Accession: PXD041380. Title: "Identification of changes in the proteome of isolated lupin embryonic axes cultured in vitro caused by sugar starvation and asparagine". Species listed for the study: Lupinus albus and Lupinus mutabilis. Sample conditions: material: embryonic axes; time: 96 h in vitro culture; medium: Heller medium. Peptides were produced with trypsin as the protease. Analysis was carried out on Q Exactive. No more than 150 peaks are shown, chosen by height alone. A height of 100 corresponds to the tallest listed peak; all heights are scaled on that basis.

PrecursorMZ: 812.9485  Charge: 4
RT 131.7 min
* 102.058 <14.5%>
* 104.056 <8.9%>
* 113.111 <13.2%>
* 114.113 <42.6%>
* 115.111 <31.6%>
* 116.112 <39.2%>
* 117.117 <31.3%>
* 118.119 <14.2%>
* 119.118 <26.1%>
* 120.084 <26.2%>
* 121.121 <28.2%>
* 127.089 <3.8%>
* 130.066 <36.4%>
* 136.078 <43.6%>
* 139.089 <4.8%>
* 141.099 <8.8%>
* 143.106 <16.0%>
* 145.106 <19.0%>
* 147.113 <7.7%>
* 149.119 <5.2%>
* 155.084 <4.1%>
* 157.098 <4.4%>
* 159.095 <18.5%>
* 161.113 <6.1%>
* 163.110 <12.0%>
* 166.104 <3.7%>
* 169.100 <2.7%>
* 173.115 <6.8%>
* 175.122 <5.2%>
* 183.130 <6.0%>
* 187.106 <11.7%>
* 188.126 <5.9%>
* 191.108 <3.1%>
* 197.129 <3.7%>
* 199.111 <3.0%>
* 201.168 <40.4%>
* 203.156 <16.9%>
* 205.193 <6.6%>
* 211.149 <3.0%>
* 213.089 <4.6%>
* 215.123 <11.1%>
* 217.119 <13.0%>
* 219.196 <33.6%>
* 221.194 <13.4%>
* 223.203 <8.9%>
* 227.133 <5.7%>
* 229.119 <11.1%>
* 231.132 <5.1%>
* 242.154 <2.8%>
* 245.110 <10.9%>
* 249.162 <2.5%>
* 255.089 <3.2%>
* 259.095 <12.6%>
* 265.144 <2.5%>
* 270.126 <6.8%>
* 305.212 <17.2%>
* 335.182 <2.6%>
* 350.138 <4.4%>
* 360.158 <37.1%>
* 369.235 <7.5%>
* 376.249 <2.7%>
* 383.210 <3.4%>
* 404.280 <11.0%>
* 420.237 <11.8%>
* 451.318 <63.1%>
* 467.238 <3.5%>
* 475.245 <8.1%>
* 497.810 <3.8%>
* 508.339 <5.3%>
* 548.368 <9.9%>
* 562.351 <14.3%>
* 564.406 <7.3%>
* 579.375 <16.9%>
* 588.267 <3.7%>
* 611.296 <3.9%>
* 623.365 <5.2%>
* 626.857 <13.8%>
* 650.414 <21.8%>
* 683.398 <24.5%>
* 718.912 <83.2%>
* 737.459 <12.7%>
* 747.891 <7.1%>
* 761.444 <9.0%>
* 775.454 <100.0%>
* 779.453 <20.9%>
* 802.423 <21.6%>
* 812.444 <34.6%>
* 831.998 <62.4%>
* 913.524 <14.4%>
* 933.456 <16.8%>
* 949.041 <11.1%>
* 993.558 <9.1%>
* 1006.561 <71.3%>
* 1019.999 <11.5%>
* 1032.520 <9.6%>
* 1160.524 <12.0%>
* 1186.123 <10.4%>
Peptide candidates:
1) [iTRAQ8plex]-QK[iTRAQ8plex]EEELALLYADPFDVEAQK[iTRAQ8plex] | 99%
Modifications: an iTRAQ 8-plex tag on the N-terminus, an iTRAQ 8-plex tag on K2 and an iTRAQ 8-plex tag on K20 | Formula: C126[13C]21H234N33[15N]3O45 | Calculated mass: 3247.7744 Da | Mass error: -2.9 ppm | Matched intensity: 57% | Bonds covered: 15 of 19 | Order not fixed by the main ion series: Q1-E3, P13-F14
Peak assignments:
reporter	113.111
reporter	114.113
reporter	115.111
reporter	116.112
reporter	117.117
reporter	118.119
reporter	119.118
reporter	121.121
immonium Y	136.078
int VE	229.119
tag ion	305.212
int DPF	360.158
y1	451.318
b3²⁺	497.810
y2-NH3	562.351
y2	579.375
int PFDVE	588.267
b5²⁺	626.857
y3	650.414
b6²⁺	683.398
b7²⁺	718.912
y4-H2O	761.444
b8²⁺	775.454
y4	779.453
b9²⁺	831.998
b10²⁺	913.524
b11²⁺	949.041
y6	993.558
b12²⁺	1006.561
b15²⁺	1186.123